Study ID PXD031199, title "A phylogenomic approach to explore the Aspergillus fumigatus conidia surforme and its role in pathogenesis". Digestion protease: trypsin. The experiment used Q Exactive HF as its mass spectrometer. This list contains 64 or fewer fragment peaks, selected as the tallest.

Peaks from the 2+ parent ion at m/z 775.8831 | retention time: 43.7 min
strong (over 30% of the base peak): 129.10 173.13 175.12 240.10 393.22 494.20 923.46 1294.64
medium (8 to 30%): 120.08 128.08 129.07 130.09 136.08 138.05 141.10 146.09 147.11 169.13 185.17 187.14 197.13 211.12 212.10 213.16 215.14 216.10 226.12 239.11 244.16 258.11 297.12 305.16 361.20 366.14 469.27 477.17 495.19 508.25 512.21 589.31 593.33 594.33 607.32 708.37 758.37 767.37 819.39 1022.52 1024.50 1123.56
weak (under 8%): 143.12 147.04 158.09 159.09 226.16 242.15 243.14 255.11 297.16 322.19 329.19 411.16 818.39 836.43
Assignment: QQGNTVSQTVDAFR
How sure: 99%
Modifications: none
Calculated monoisotopic mass: 1549.7485 Da
Intensity explained: 48%
Bonds covered: 10 of 13
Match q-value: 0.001
Ions assigned: 175.12 is y1+ +R, 322.19 is y2+ +F, 393.22 is y3+ +A, 508.25 is y4+ +D, 607.32 is y5+ +V, 708.37 is y6+ +T, 836.43 is y7+ +Q, 923.46 is y8+ +S, 1022.52 is y9+ +V, 1294.64 is y12+ +GNT, 158.09 is y1-NH3+, 305.16 is y2-NH3+, 589.31 is y5-H2O+, 819.39 is y7-NH3+, 239.11 is b2-H2O+, 240.10 is b2-NH3+, 297.12 is b3-NH3+, 411.16 is b4-NH3+, 512.21 is b5-NH3+, 767.37 is p-NH3++, 216.10 is internal NT, 120.08 is imm(F)